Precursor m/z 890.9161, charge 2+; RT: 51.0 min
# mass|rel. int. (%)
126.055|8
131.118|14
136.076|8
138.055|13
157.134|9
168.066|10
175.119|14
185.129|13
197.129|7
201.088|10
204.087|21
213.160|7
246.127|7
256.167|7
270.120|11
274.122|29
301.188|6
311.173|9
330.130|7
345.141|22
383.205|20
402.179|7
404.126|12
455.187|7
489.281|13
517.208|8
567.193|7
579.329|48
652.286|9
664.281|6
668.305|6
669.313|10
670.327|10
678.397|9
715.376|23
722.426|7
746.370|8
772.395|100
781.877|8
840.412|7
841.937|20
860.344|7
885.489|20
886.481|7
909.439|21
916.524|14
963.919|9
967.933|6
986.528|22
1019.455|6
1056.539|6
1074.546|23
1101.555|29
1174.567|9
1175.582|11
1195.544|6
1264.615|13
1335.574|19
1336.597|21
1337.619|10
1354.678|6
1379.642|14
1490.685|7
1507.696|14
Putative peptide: LC[+57.0215]QDYDTIGPEGGSLR 0.99
Modified residues: carbamidomethylation on C2
Chemical formula: C74H117N21O28S
Calculated monoisotopic mass: 1779.8098 Da
Precursor mass error: +4.4 ppm
Intensity explained: 39%
Cleavages seen: 10 of 15
Taxon: Mus musculus
Precursor neutral mass: 1779.818 Da
Order not fixed by the main ion series: L1-C2, P10-E11, G12-L15
Fragment ions:
y8	772.395
y11	1101.555
b2	274.122
y7	715.376
y10	986.528
y9	885.489
y1	175.119
y13	1379.642
y14	1507.696
y12	1264.615
y5	489.281
int C[+57.0215]QD	404.126
b4	517.208
imm Y	136.076
y14-NH3	1490.685
b3	402.179
a2	246.127

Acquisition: Species of origin: Mus musculus. The sample: material: brain tryptic digest; dose: 100 ng peptide injected. Digestion was done with trypsin. Instrument: Q Exactive; fragmentation: HCD.